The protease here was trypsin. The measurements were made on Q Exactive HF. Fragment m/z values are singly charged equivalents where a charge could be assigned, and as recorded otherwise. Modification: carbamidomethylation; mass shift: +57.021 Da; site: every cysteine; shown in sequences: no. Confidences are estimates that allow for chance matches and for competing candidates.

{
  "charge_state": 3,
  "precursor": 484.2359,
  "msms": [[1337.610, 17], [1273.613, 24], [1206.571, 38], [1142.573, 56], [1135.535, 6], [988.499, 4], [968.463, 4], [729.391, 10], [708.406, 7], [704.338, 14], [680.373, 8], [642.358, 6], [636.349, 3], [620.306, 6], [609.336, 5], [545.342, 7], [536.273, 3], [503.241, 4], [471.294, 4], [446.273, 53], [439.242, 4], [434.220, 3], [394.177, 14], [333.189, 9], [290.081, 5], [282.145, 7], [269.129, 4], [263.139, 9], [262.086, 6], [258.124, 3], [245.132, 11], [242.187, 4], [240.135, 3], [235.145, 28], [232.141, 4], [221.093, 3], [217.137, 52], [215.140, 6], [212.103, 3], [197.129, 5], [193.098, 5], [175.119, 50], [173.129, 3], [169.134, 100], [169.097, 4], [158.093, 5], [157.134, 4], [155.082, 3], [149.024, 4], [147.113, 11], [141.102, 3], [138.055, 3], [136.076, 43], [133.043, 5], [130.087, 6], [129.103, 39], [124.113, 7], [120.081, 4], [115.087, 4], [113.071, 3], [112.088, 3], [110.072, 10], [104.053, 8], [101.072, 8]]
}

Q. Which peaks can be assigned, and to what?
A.
| m/z | ion |
|---|---|
| 101.072 | Q immonium |
| 104.053 | M immonium |
| 112.088 | R-NH3 immonium |
| 136.076 | Y immonium |
| 158.093 | y1-NH3 |
| 175.119 | y1 |
| 217.137 | a2 |
| 245.132 | b2 |
| 439.242 | internal QRPG |
| 503.241 | internal AM[Oxidation]QR |
| 704.338 | y6 |
| 988.499 | y8 |
| 1135.535 | y9 |
| 1142.573 | y10-CH4SO |
| 1206.571 | y10 |
| 1273.613 | y11-CH4SO |
| 1337.610 | y11 |

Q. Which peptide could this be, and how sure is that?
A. LMAM[Oxidation]QRPGPYDR (99%)

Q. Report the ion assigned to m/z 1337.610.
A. m/z 1337.610: y11, the last 11 residues (MAMQRPGPYDR), charge 1+.

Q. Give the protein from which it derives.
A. Heterogeneous nuclear ribonucleoprotein H (Hnrnph1, O35737), residues 201 to 212.

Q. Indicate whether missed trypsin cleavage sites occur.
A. No.

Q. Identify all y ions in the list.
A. y1, y6, y8, y9, y10 and y11.